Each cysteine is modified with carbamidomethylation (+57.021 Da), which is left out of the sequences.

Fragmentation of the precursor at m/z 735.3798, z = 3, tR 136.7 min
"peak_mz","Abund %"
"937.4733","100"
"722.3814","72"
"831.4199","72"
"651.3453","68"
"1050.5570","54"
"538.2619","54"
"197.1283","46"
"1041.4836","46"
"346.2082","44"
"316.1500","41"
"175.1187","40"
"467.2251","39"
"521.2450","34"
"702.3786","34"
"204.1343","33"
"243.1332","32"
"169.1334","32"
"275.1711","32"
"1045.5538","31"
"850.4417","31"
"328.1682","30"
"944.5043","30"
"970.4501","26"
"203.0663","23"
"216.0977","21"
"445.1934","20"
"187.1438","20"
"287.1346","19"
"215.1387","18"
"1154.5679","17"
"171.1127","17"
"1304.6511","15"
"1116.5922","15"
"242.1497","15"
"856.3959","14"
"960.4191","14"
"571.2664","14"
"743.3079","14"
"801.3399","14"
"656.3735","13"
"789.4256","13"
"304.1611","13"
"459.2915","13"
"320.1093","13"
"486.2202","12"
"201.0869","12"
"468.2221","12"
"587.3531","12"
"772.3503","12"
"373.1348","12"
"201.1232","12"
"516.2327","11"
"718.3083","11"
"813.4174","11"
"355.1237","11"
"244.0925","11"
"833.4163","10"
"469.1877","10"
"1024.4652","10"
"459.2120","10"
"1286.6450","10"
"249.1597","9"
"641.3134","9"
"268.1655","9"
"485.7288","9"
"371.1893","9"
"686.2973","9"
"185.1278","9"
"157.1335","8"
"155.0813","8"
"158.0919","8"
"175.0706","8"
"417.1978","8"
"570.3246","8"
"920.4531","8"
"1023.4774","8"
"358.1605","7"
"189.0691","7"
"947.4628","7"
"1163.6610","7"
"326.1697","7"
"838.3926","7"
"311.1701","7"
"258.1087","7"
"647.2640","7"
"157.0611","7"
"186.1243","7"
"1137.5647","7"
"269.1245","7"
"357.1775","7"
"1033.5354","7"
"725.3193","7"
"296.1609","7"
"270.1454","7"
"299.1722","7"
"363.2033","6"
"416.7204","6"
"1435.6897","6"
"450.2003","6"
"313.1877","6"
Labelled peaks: y1 = 175.1187 | y2 = 304.1611 | y3 = 467.2251 | y4 = 538.2619 | y5 = 651.3453 | y6 = 722.3814 | y7 = 850.4417 | y8 = 937.4733 | y9 = 1050.5570 | b2 = 171.1127 | b3 = 242.1497 | b4 = 371.1893 | b6 = 571.2664 | b7 = 686.2973 | b9 = 856.3959 | b10 = 970.4501 | b11 = 1041.4836 | b12 = 1154.5679 | y1-NH3 = 158.0919 | y2-NH3 = 287.1346 | y3-NH3 = 450.2003 | y7-NH3 = 833.4163 | y7-H2O++ = 416.7204 | y8-NH3 = 920.4531 | y9-NH3 = 1033.5354 | b9-H2O = 838.3926 | b11-H2O = 1023.4774 | b11-NH3 = 1024.4652 | AL-CO internal = 157.1335 | AL internal = 185.1278 | AE internal = 201.0869 | LS internal = 201.1232 | SQ internal = 216.0977 | GAE internal = 258.1087 | INA internal = 299.1722 | QAL internal = 313.1877 | AEDG internal = 373.1348
Call: LGAEAEDGINALLSQALAYER - near certain
Mass error: +2.5 ppm
Matched intensity: 45%
Bond coverage: 17 of 20
Source protein: DNA 3'-5' helicase (SPO3873, Q5LLP9)
Another precursor seems to contribute: SDLEPVMMGMATIEDQIAAGK (3+), giving b2 = 203.0663 | y2 = 204.1343 | y3 = 275.1711 | b3 = 316.1500 | y4 = 346.2082 | b4 = 445.1934 | y5 = 459.2915 | y6 = 587.3531 | b6 = 641.3134 | y7 = 702.3786 | b7 = 772.3503 | y8 = 831.4199 | y9 = 944.5043 | b9 = 960.4191 | y10 = 1045.5538 | y11 = 1116.5922 | y13 = 1304.6511 | y14 = 1435.6897

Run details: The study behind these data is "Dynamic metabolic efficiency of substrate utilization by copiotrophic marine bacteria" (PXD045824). Species listed for the study: Alteromonas macleodii and Ruegeria pomeroyi DSS-3. Sample details: strain: DSS-3; material: cells; medium: glucose + acetate. Digest: trypsin. The peptides were measured on Orbitrap Fusion.